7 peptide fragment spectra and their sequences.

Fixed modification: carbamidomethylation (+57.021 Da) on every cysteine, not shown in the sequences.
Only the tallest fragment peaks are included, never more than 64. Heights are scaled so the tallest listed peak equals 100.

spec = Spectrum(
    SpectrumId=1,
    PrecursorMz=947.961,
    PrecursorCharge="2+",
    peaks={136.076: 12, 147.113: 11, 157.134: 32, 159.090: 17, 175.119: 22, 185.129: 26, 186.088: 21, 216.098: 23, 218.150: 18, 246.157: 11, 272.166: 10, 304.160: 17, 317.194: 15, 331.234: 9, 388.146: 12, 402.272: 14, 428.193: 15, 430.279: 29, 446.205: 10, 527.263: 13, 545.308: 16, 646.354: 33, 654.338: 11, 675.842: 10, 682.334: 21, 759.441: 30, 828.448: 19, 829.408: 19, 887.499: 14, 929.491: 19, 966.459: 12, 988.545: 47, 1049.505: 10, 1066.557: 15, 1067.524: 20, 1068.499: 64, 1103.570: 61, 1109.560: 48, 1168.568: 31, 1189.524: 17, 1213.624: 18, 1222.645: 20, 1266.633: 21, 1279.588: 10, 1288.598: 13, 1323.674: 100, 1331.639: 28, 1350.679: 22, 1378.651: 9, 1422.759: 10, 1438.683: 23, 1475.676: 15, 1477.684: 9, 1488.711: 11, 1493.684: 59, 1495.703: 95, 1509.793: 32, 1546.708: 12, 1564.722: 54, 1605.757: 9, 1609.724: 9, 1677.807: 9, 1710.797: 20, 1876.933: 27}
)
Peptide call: AISQGDGYDTQLTDLAAR
Reliability: almost certain
Also possible: none found
Fragment assignments: 1495.703 y(14)+ | 1103.570 y(10)+ | 988.545 y(9)+ | 646.354 y(6)+ | 157.134 a(2)+ | 759.441 y(7)+ | 430.279 y(4)+ | 185.129 b(2)+ | 1438.683 y(13)+ | 216.098 SQ internal | 175.119 y(1)+ | 1266.633 y(11)+ | 186.088 QG internal | 1710.797 y(16)+ | 545.308 y(5)+ | 317.194 y(3)+ | 887.499 y(8)+ | 388.146 SQGD internal | 136.076 imm(Y) | 246.157 y(2)+ | 1605.757 y(15)-H2O+ | 1477.684 y(14)-H2O+

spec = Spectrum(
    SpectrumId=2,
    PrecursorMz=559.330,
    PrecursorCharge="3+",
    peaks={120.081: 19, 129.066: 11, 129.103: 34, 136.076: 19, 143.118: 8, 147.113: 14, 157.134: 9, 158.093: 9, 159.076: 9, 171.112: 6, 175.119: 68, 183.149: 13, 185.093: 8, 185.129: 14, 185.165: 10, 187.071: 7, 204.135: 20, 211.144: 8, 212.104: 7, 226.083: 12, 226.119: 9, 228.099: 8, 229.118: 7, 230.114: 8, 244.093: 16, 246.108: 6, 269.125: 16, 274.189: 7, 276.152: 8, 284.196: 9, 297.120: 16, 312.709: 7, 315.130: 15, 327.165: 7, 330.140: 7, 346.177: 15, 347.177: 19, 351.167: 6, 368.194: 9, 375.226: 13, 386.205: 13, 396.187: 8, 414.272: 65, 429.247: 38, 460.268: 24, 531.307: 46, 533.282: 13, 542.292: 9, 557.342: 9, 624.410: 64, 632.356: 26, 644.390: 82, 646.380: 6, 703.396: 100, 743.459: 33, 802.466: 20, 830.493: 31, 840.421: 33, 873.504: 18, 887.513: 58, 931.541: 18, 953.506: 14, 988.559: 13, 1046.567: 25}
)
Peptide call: LKNPSDANLVPLPLGK
Reliability: highly likely
Also possible: none found
Fragment assignments: 414.272 y(4)+ | 624.410 y(6)+ | 129.103 y(1)-H2O+ | 840.421 b(8)+ | 204.135 y(2)+ | 953.506 b(9)+ | 147.113 y(1)+ | 312.709 y(6)++

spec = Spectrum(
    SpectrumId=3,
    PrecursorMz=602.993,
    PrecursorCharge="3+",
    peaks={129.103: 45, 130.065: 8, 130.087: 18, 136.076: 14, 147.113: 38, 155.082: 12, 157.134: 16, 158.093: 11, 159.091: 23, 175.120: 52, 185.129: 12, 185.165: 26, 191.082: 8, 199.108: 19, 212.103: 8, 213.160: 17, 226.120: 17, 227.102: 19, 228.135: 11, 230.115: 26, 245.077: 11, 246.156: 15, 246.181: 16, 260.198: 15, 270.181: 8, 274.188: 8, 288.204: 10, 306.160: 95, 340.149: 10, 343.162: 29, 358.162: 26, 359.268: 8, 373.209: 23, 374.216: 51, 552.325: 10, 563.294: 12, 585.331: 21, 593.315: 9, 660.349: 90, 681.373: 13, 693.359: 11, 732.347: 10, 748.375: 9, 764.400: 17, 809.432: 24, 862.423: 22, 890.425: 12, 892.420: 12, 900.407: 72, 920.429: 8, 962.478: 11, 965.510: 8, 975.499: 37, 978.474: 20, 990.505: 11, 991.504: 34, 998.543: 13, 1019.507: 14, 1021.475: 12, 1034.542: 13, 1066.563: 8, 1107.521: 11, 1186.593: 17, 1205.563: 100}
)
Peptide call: RQPAVEQPGAIPPFSGR
Reliability: highly likely
Also possible: none found
Fragment assignments: 660.349 y(6)+ | 175.120 y(1)+ | 809.432 b(7)+ | 998.543 y(10)+ | 681.373 b(6)+ | 1034.542 b(10)+ | 563.294 y(5)+ | 158.093 y(1)-NH3+ | 552.325 b(5)+

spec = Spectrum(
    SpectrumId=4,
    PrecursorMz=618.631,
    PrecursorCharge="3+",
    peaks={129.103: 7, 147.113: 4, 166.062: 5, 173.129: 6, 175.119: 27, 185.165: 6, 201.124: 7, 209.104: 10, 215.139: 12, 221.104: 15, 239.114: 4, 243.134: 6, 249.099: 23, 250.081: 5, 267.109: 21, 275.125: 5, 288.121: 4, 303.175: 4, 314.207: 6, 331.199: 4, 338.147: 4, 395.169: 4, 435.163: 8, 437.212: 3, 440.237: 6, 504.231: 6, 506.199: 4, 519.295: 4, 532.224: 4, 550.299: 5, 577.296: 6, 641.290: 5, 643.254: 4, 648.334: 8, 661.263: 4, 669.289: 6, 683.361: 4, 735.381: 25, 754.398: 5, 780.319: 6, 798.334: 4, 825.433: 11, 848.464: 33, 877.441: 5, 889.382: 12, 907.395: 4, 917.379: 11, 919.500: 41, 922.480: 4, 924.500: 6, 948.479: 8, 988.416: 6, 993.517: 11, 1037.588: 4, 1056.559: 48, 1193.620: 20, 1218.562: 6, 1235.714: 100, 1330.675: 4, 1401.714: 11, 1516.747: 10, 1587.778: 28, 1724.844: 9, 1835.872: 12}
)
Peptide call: EHADAHHHALGQLFDR
Reliability: almost certain
Also possible: none found
Fragment assignments: 1056.559 y(9)+ | 919.500 y(8)+ | 848.464 y(7)+ | 1587.778 y(14)+ | 175.119 y(1)+ | 735.381 y(6)+ | 249.099 b(2)-H2O+ | 267.109 b(2)+ | 1193.620 y(10)+ | 1401.714 y(12)+ | 917.379 b(8)-H2O+ | 1516.747 y(13)+ | 209.104 HA internal | 1724.844 y(15)+ | 435.163 b(4)-H2O+ | 988.416 b(9)-H2O+ | 780.319 b(7)-H2O+ | 275.125 HH internal | 550.299 y(4)+ | 239.114 a(2)+ | 395.169 HADA internal | 338.147 b(3)+ | 643.254 b(6)-H2O+ | 1330.675 y(11)+ | 798.334 b(7)+ | 506.199 b(5)-H2O+ | 437.212 y(3)+

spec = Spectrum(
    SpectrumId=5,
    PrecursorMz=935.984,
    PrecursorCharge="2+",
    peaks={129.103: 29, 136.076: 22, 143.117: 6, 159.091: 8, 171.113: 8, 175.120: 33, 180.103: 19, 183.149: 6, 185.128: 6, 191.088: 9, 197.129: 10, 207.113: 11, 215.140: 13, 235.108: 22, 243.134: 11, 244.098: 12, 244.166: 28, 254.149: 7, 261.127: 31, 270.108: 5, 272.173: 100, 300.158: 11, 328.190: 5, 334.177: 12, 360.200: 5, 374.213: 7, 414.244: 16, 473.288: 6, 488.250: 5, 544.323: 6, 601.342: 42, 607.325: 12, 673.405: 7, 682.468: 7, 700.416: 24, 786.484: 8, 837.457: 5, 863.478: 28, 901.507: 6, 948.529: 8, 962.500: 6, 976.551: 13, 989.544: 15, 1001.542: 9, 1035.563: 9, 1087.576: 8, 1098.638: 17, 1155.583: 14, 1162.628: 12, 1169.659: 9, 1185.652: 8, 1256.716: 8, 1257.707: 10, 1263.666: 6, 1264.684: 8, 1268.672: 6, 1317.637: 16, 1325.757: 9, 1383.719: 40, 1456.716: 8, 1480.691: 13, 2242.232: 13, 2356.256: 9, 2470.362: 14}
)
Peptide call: IM[Oxidation]LNPGDIATLDLTDPR
Reliability: almost certain
Also possible: none found
Fragment assignments: 272.173 y(2)+ | 601.342 y(5)+ | 1383.719 b(13)+ | 175.120 y(1)+ | 261.127 b(2)+ | 300.158 DIA internal | 197.129 b(2)-CH4SO+ | 1001.542 y(9)+ | 374.213 b(3)+ | 1268.672 y(12)-H2O+ | 488.250 b(4)+ | 270.108 PGD internal

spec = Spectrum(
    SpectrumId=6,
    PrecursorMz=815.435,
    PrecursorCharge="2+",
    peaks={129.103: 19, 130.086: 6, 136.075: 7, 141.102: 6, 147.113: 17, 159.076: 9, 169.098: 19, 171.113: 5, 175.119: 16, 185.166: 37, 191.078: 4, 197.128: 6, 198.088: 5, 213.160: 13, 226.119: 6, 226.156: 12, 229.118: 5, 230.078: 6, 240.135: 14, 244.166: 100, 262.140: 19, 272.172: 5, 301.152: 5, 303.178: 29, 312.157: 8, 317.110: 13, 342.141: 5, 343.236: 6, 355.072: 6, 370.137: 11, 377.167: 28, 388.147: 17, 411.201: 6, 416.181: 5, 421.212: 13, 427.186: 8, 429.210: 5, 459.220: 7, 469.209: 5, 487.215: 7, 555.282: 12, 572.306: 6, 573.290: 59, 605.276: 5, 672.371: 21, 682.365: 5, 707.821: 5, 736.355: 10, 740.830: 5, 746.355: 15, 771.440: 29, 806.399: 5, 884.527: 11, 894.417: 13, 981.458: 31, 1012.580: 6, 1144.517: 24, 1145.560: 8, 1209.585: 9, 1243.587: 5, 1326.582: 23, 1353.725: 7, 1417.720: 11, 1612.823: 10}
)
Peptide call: LVGGGSM[Oxidation]QIVNNTVPK
Reliability: almost certain
Also possible: none found
Fragment assignments: 244.166 y(2)+ | 185.166 a(2)+ | 771.440 y(7)+ | 672.371 y(6)+ | 129.103 y(1)-H2O+ | 147.113 y(1)+ | 746.355 b(8)+ | 213.160 b(2)+ | 226.156 y(2)-H2O+ | 884.527 y(8)+ | 1417.720 y(14)+ | 1353.725 y(14)-CH4SO+ | 1012.580 y(9)+ | 343.236 y(3)+ | 130.086 y(1)-NH3+ | 429.210 VNNT internal

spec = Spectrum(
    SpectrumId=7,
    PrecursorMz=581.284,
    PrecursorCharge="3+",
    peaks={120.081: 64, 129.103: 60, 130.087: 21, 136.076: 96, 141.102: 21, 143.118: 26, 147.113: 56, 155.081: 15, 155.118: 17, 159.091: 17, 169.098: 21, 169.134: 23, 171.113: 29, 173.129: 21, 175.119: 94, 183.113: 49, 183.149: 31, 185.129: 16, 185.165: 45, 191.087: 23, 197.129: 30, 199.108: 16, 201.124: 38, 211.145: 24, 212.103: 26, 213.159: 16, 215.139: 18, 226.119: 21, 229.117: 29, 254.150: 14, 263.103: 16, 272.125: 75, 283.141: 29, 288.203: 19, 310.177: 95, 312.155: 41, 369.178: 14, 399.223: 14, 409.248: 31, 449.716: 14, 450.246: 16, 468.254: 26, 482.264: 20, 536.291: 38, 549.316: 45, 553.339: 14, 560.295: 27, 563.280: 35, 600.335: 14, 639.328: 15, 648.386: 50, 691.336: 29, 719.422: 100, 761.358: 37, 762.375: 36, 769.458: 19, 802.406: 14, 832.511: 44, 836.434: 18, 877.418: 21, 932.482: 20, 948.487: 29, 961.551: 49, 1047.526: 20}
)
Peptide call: VHAVELSDEAMQWAR
Reliability: highly likely
Also possible: none found
Fragment assignments: 175.119 y(1)+ | 762.375 y(6)+ | 691.336 y(5)+ | 560.295 y(4)+ | 159.091 imm(W)

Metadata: The sample comes from Streptomyces rimosus subsp. rimosus. The peptides result from digestion with trypsin. Tandem mass spectra were obtained on Q Exactive HF. The software merged each recognised isotope cluster into one peak at charge 1.